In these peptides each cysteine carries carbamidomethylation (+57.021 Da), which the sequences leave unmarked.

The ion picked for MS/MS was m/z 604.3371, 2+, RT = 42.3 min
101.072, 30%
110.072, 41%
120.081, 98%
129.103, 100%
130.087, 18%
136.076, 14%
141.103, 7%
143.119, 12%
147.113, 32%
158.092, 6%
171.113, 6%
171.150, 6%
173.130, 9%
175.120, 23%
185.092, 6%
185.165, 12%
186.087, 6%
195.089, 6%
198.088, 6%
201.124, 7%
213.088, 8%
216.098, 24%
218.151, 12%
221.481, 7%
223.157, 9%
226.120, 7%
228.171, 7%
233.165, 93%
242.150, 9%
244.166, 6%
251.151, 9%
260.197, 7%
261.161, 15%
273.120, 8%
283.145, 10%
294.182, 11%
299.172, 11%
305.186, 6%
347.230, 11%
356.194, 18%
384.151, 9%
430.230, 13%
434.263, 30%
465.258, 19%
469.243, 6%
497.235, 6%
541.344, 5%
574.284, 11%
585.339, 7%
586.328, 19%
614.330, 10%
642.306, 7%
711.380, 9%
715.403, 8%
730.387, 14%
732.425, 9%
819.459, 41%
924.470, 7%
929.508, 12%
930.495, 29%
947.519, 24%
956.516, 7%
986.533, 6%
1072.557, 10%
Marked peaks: y1 +K at 147.113, y2 +L at 260.197, y3 +S at 347.230, y4 +S at 434.263, y7 +QGI at 732.425, y8 +S at 819.459, y9 +Q at 947.519, b2 +FI at 261.161, y1-H2O at 129.103, y1-NH3 at 130.087, y7-NH3 at 715.403, y9-H2O at 929.508, y9-NH3 at 930.495, y9-H2O++ at 465.258, a2 at 233.165, GI-CO internal at 143.119, QG-CO internal at 158.092, GI internal at 171.113, IS-CO internal at 173.130, QG internal at 186.087, QS-H2O internal at 198.088, IS internal at 201.124, QS internal at 216.098, IQ internal at 242.150, SQG internal at 273.120, QGI internal at 299.172, immonium Q at 101.072, immonium F at 120.081
Rank 1: FIQSQGISSLK, probability 99%
Molecular formula: C54H90N14O17; Monoisotopic mass: 1206.6608 Da; Share of listed intensity explained: 65%; Protein match: 6-phosphofructo-2-kinase/fructose-2,6-bisphosphatase 1 (PFKFB1, P16118); Location: 290-300; Order taken from the database: F1-I2, Q5-I7

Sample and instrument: Source species: Homo sapiens. Conditions of this sample: material: liver tissue; method: LC-MS/MS, Q Exactive HF. Peptide fragmentation: HCD.